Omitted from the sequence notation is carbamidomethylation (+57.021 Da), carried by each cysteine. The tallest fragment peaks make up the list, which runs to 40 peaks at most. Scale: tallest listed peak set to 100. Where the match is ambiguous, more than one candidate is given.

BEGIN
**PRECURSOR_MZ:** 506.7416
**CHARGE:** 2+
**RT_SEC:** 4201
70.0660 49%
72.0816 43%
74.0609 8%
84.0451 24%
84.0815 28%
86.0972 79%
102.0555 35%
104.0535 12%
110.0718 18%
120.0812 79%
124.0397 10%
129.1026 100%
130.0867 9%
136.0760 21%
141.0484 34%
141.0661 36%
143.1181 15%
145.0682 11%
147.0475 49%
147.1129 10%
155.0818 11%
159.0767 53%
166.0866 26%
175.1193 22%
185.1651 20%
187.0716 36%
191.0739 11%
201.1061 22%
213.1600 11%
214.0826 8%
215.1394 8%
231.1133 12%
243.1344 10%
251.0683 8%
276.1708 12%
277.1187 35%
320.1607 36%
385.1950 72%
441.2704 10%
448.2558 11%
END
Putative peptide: GEGSSFKPGF
Probability: 99%
Modifications: none; Monoisotopic mass: 1011.4662 Da; Share of listed intensity explained: 41%; Backbone bonds with an ion: 5 of 9; Neutral mass: 1011.469 Da; Peptide ends: one end was not made by the enzyme; Stretches of unproven order: G1-E2, S4-F6, P8-G9
Ion assignments: immonium P (70.0660), immonium E-H2O (84.0451), immonium K-NH3 (84.0815), immonium E (102.0555), immonium F (120.0812), a2 (159.0767), y1 (166.0866), b2 (187.0716), y3 (320.1607), y7++ (385.1950), y4 (448.2558)

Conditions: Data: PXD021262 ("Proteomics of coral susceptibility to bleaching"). enzyme=trypsin. The fragmentation method was HCD, and the measurements were made on Q Exactive.